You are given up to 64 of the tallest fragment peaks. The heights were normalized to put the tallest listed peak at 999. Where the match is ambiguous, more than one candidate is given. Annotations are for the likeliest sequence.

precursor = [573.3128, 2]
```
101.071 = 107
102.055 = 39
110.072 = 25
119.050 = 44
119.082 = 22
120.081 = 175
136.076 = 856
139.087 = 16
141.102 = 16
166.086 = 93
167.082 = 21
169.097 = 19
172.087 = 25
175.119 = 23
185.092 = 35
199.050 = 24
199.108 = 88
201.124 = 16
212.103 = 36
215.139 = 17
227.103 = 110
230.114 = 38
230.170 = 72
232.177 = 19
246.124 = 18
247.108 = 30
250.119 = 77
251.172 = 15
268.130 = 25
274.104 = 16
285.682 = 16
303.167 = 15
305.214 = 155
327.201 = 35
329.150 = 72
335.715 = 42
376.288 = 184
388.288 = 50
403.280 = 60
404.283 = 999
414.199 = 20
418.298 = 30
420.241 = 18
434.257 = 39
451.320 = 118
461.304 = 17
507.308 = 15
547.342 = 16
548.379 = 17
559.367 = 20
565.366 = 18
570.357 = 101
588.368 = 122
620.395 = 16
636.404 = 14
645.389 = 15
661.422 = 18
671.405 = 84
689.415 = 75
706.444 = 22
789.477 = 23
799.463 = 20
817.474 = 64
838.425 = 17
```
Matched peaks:
166.086,y1 +F
329.150,y2 +Y
404.283,b1 +(tmtpro)-V
588.368,b3 +PS
689.415,b4 +T
817.474,b5 +Q
570.357,b3-H2O
671.405,b4-H2O
799.463,b5-H2O
376.288,a1
661.422,a4
789.477,a5
167.082,PS-H2O internal
185.092,PS internal
212.103,TQ-H2O internal
230.114,TQ internal
414.199,PSTQ internal
101.071,imm(Q)
120.081,imm(F)
136.076,imm(Y)
305.214,intact tag
Putative IDs: {"(tmtpro)-VPSTQYF": "95%"}
Modifications: a TMTpro tag on the N-terminus
Molecular formula: C48[13C]7H81N9[15N]2O15
Calculated monoisotopic mass: 1144.6089 Da
Precursor mass error: +1.9 ppm
Intensity explained: 71%
Protein: Gamma carbonic anhydrase 2, mitochondrial (GAMMACA2, Q9C6B3)
Neutral mass: 1144.611 Da
Order not fixed by the main ion series: P2-S3

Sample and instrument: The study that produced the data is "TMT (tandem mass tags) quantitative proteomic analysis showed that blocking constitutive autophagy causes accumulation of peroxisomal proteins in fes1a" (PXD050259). Sample organism: Arabidopsis thaliana. Recorded for this sample: material: seedlings; medium: MS solid medium. For digestion, trypsin was used. Which instrument and fragmentation? Q Exactive HF and HCD.